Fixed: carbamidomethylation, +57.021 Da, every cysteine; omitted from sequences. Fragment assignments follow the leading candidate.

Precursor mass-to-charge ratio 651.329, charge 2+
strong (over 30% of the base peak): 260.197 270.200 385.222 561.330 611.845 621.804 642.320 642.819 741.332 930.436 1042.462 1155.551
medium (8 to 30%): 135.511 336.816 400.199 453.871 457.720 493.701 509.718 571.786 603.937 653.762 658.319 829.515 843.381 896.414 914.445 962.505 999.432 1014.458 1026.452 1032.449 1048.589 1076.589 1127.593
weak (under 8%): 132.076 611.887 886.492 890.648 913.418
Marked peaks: {"y2": 260.197, "y5": 561.330, "y8": 1032.449, "b3": 385.222, "b5": 741.332, "b7": 913.418, "b8": 1042.462, "b9": 1155.551, "y8-H2O": 1014.458, "prec-H2O++": 642.320, "prec-NH3++": 642.819}
Candidates, best first:
#1 RLDY[Phospho]ITAEIK | 99%
Molecular formula: C55H93N14O20P | Calculated mass: 1300.6428 Da | Matched intensity: 45% | Bonds covered: 6 of 9 | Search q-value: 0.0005 | From protein: Prefoldin subunit 6 (PFDN6, O15212) | Location: 79-88 | Taxon: Homo sapiens

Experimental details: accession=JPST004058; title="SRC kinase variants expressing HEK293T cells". Species sampled: Homo sapiens. Sample conditions: strain: HEK293T; material: cell lysate; extract: TiO2 phosphopeptide enrichment. The protease used was trypsin.